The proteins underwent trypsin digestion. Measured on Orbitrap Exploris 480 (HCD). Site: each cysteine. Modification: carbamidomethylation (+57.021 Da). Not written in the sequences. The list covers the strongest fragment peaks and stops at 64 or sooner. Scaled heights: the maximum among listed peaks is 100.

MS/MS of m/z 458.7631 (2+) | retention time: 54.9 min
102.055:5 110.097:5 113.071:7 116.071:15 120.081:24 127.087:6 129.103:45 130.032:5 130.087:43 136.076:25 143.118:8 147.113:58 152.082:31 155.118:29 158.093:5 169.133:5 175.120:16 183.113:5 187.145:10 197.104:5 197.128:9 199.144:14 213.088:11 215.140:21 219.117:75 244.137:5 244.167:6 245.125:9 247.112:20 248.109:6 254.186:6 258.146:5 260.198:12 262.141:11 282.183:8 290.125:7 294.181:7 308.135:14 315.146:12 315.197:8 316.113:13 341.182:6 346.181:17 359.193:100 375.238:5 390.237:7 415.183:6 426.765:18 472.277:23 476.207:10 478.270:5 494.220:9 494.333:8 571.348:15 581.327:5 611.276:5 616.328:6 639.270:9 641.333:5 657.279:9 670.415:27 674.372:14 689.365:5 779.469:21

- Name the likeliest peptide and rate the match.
  M[Oxidation]VVVLPDK
Estimated confidence: 99%

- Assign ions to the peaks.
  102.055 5 unknown
110.097 5 unknown
113.071 7 unknown
116.071 15 unknown
120.081 24 unknown
127.087 6 unknown
129.103 45 y1-H2O
130.032 5 unknown
130.087 43 y1-NH3
136.076 25 unknown
143.118 8 unknown
147.113 58 y1
152.082 31 unknown
155.118 29 unknown
158.093 5 unknown
169.133 5 unknown
175.120 16 unknown
183.113 5 b2-CH4SO
187.145 10 unknown
197.104 5 unknown
197.128 9 unknown
199.144 14 internal-VV
213.088 11 internal-PD
215.140 21 unknown
219.117 75 a2
244.137 5 unknown
244.167 6 unknown
245.125 9 unknown
247.112 20 b2
248.109 6 unknown
254.186 6 unknown
258.146 5 unknown
260.198 12 unknown
262.141 11 y2
282.183 8 b3-CH4SO
290.125 7 unknown
294.181 7 unknown
308.135 14 unknown
315.146 12 unknown
315.197 8 unknown
316.113 13 unknown
341.182 6 y3-H2O
346.181 17 b3
359.193 100 y3
375.238 5 unknown
390.237 7 unknown
415.183 6 unknown
426.765 18 precursor-CH4SO++
472.277 23 y4
476.207 10 unknown
478.270 5 unknown
494.220 9 unknown
494.333 8 b5-CH4SO
571.348 15 y5
581.327 5 unknown
611.276 5 unknown
616.328 6 unknown
639.270 9 unknown
641.333 5 unknown
657.279 9 unknown
670.415 27 y6
674.372 14 unknown
689.365 5 unknown
779.469 21 unknown

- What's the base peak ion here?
  The peak at m/z 359.193 is assigned to y3, which represents the last 3 residues (PDK), charge 1+.

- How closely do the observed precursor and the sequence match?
  The calculated m/z comes out at 458.7622, for an error of +1.9 ppm.